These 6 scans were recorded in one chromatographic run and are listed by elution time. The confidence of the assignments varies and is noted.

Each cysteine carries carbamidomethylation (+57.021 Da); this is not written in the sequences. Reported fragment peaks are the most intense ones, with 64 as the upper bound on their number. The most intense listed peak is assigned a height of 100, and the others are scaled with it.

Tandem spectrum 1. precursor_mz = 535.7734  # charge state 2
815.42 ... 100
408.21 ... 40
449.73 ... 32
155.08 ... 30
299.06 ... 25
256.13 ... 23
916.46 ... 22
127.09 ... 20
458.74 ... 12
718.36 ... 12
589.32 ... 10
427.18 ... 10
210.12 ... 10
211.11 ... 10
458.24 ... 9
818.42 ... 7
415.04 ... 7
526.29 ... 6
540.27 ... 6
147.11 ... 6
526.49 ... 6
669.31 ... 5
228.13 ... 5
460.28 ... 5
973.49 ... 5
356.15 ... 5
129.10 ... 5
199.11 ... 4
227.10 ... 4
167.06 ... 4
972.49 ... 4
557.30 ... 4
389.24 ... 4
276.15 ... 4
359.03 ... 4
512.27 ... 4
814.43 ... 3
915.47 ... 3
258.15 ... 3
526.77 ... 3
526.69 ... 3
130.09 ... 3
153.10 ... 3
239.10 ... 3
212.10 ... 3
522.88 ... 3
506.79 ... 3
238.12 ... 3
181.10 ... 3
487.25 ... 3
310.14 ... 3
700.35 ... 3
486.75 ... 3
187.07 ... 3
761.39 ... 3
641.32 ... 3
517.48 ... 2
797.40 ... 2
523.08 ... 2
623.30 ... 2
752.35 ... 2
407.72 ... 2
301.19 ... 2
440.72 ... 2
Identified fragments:
147.11,y1 +K
276.15,y2 +Q[+0.9840]
389.24,y3 +I
460.28,y4 +A
589.32,y5 +E
718.36,y6 +E
815.42,y7 +P
408.21,y7^2
916.46,y8 +T
458.74,y8^2
155.08,b2 +GP
256.13,b3 +T
129.10,y1-H2O
130.09,y1-NH3
258.15,y2-H2O
700.35,y6-H2O
797.40,y7-H2O
449.73,y8-H2O^2
238.12,b3-H2O
127.09,a2
228.13,a3
526.77,prec-H2O^2
181.10,PT-H2O internal
199.11,PT internal
227.10,PE internal
356.15,PEE internal
427.18,PEEA internal
540.27,PEEAI internal
669.31,PEEAIQ[+0.9840] internal
Call: GPTPEEAIQ[+0.9840]K
Conf.: 99%
Explained intensity: 71%
Backbone bonds with an ion: 8 of 9
Species: Homo sapiens
Order taken from the database: G1-P2

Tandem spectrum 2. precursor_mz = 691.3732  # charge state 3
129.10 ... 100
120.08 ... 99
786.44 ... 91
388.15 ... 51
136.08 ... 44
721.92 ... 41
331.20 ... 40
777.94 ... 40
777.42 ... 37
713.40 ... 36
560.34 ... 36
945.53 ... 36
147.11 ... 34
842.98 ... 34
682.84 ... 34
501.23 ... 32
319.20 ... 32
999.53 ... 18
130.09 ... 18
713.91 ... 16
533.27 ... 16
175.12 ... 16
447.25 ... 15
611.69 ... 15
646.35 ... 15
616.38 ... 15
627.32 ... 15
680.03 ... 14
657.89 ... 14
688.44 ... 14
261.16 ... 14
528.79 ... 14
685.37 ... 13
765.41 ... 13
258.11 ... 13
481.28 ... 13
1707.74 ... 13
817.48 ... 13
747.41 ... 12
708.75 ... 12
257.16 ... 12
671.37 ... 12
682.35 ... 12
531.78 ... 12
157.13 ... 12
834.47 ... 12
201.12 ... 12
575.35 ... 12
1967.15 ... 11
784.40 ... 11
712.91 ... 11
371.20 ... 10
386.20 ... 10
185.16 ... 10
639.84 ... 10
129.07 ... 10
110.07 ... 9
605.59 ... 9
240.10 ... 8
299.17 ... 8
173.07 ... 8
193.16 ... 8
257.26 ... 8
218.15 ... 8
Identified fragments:
147.11,y1 +K
575.35,y5
688.44,y6 +L
817.48,y7 +E
945.53,y8 +Q
657.89,y11^2 +KIQ
721.92,y12^2 +Q
786.44,y13^2 +E
842.98,y14^2 +L
388.15,b3 +[-17.0265]-QEF
501.23,b4 +L
999.53,b8
129.10,y1-H2O
130.09,y1-NH3
528.79,y9-NH3^2
712.91,y12-H2O^2
713.40,y12-NH3^2
777.42,y13-H2O^2
777.94,y13-NH3^2
834.47,y14-NH3^2
685.37,prec-H2O^3
240.10,EQ-H2O internal
257.16,QK internal
258.11,EQ internal
261.16,FL internal
386.20,EQK internal
120.08,Imm-F
Call: [-17.0265]-QEFLEQKIQQELQTAKK
Conf.: 98%
Explained intensity: 59%
Backbone bonds with an ion: 10 of 16
Species: Homo sapiens
Order taken from the database: Q1-F3, K7-I8, Q13-K16

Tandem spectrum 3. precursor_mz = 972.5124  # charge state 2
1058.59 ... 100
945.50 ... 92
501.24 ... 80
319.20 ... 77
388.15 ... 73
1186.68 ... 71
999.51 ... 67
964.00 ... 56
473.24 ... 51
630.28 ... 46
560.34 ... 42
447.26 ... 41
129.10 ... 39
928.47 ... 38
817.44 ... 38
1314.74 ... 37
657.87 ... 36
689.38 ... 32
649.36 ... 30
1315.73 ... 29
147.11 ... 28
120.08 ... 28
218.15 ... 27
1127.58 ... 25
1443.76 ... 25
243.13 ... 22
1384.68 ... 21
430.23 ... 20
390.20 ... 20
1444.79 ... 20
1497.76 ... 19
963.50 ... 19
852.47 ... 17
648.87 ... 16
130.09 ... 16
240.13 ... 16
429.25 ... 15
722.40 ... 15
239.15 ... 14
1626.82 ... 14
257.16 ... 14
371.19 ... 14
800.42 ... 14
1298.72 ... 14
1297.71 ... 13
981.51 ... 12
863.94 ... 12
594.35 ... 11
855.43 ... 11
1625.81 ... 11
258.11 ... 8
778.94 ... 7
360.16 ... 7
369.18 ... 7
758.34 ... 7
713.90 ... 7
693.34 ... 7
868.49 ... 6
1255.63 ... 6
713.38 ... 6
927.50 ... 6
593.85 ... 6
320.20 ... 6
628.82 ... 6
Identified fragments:
147.11,y1 +K
218.15,y2 +A
319.20,y3 +T
447.26,y4 +Q
560.34,y5 +L
689.38,y6 +E
817.44,y7 +Q
945.50,y8 +Q
1058.59,y9 +I
1186.68,y10 +K
593.85,y10^2
1314.74,y11 +Q
657.87,y11^2
722.40,y12^2 +E
778.94,y13^2 +L
852.47,y14^2 +F
388.15,b3 +[-17.0265]-QEF
501.24,b4 +L
630.28,b5 +E
758.34,b6 +Q
999.51,b8 +KI
1127.58,b9 +Q
1255.63,b10 +Q
1384.68,b11 +E
1497.76,b12 +L
1625.81,b13 +Q
863.94,b14^2 +T
129.10,y1-H2O
130.09,y1-NH3
429.25,y4-H2O
430.23,y4-NH3
800.42,y7-NH3
927.50,y8-H2O
928.47,y8-NH3
1297.71,y11-NH3
648.87,y11-H2O^2
649.36,y11-NH3^2
713.38,y12-H2O^2
981.51,b8-H2O
855.43,b14-NH3^2
360.16,a3
473.24,a4
963.50,prec-H2O^2
964.00,prec-NH3^2
243.13,LE internal
257.16,QK internal
258.11,EQ internal
371.19,LEQ internal
390.20,EFL internal
120.08,Imm-F
1298.72,y11-NH3 M+1
1626.82,b13 M+1
Call: [-17.0265]-QEFLEQKIQQELQTAK
Conf.: 99%
Explained intensity: 91%
Backbone bonds with an ion: 14 of 15
Species: Homo sapiens
Order taken from the database: Q1-E2

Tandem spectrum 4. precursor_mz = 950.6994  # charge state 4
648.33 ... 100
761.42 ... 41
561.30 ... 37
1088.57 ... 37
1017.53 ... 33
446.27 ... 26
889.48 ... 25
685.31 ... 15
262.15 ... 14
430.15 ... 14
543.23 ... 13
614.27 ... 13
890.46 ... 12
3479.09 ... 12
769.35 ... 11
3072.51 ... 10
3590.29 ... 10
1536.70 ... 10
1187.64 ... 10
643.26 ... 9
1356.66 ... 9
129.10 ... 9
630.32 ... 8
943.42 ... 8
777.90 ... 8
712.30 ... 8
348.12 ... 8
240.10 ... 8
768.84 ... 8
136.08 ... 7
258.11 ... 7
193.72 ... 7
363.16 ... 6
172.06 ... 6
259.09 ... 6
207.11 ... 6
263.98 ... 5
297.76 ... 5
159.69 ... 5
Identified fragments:
262.15,y2 +SR
446.27,y4 +AI
561.30,y5 +D
648.33,y6 +S
761.42,y7 +I
889.48,y8 +Q
1017.53,y9 +Q
1088.57,y10 +A
1187.64,y11 +V
363.16,b3 +AYQ
712.30,b12^2
1536.70,b13 +L
768.84,b13^2
630.32,y6-H2O
777.90,y14-H2O^2
207.11,a2
240.10,EQ-H2O internal
258.11,EQ internal
348.12,MTD internal
136.08,Imm-Y
Call: AYQDMDIDKVDELMTDITEQQEVAQQISDAISR selected as M+1
Conf.: 85%
Explained intensity: 69%
Backbone bonds with an ion: 12 of 32
Species: Homo sapiens
Order taken from the database: A1-Q3, D4-E12, M14-E22, A30-I31, S32-R33

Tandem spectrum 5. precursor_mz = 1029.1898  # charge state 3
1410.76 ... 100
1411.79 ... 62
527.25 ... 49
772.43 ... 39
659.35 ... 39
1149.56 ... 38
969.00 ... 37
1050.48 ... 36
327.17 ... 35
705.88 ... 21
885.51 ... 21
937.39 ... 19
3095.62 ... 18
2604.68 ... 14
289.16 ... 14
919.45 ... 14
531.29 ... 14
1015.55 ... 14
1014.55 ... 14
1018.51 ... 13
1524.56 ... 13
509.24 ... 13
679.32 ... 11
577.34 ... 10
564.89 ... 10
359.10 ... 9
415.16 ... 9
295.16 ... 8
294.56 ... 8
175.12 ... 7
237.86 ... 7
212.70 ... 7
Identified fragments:
175.12,y1 +R
289.16,y2 +N
531.29,y4 +EL
659.35,y5 +Q
772.43,y6 +L
885.51,y7 +L
1014.55,y8 +E
1410.76,y12
705.88,y12^2
969.00,y17^2
937.39,b8
1050.48,b9 +L
1149.56,b10 +V
327.17,PTQ internal
527.25,PTQAE internal
Call: VMSEM[+15.9949]LTELVPTQAEPADLELLQELNR
Conf.: 50%
Lower-ranked matches: VM[+15.9949]SEMLTELVPTQAEPADLELLQELNR 35%
Positional isomers that this scan does not fully resolve.
Species: Homo sapiens

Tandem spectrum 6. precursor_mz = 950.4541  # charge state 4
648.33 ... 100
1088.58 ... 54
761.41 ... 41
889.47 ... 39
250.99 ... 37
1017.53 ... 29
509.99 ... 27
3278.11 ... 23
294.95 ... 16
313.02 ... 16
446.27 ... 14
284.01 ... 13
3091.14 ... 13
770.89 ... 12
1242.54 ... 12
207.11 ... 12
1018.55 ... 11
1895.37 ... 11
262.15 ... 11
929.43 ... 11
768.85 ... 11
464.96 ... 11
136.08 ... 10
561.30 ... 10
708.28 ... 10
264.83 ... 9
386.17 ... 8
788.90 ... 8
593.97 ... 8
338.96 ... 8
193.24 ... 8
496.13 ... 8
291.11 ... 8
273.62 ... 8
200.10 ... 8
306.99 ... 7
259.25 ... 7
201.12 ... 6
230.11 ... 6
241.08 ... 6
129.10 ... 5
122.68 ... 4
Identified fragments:
262.15,y2 +SR
446.27,y4 +AI
561.30,y5 +D
648.33,y6 +S
761.41,y7 +I
889.47,y8 +Q
1017.53,y9 +Q
1088.58,y10 +A
768.85,b13^2
207.11,a2
200.10,AQ internal
201.12,IS internal
386.17,EQQ internal
136.08,Imm-Y
Call: AYQDMDIDKVDELMTDITEQQEVAQQISDAISR
Conf.: 90%
Explained intensity: 52%
Backbone bonds with an ion: 9 of 32
Species: Homo sapiens
Order taken from the database: A1-L13, M14-V23, A30-I31, S32-R33

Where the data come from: Biological source: Homo sapiens. Enzymatic digestion was performed using trypsin. Fragment ions were generated by HCD.